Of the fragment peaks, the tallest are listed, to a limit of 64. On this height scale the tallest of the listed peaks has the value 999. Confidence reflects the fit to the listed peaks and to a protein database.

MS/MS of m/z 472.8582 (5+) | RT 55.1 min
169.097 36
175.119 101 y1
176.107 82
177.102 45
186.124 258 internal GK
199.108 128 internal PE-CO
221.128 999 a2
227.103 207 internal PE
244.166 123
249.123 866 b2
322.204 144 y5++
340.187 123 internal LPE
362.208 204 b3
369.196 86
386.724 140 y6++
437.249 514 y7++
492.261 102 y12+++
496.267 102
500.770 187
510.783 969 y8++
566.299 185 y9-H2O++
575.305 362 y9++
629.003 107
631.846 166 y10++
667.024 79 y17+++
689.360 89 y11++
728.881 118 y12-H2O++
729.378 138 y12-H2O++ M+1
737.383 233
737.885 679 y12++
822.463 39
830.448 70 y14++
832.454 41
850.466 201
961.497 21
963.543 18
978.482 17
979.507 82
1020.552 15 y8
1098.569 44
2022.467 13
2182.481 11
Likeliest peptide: TFLPELGKPDIEFTESKRPR (high)
Modifications: none
Precursor error: +0.4 ppm
Share of listed intensity explained: 82%
Cleavages seen: 12 of 19
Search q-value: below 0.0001
Protein: Nuclear receptor corepressor 2 (Ncor2, Q9WU42)
Species: Mus musculus
Neutral mass: 2359.255 Da
Order not fixed by the main ion series: T1-F2, P4-L6, G7-K8, S16-P19

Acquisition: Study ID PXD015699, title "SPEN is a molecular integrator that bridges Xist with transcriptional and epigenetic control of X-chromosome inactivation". Species: Mus musculus. The sample: material: nuclear extract; extract: GFP-trap immunoprecipitate. Protease used: trypsin. Acquired on Q Exactive HF-X with HCD.